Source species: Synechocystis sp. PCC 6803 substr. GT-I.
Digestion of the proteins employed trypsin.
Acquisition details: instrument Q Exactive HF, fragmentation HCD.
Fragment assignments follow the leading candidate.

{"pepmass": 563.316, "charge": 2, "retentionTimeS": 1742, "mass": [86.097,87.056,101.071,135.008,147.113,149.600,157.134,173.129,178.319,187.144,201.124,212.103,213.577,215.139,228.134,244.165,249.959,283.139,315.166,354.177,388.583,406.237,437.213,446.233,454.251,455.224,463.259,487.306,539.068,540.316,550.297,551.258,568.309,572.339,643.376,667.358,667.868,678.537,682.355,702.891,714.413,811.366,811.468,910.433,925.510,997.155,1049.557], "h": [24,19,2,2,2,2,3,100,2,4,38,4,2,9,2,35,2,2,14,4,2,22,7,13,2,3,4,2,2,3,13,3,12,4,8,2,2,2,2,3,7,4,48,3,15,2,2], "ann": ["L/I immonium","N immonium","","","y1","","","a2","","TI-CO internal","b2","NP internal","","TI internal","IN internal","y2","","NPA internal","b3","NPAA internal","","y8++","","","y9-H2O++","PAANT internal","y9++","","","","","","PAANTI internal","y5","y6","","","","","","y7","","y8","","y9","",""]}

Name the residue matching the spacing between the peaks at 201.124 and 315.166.
Difference 114.042, in line with asparagine (N) (residue mass 114.043).

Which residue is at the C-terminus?
K (lysine).

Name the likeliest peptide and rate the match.
SINPAANTIPK
Reliability: firm, 99%

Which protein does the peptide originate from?
Phycobilisome rod-core linker polypeptide CpcG (cpcG, P73093), residues 224 to 234.

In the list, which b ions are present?
b2 and b3.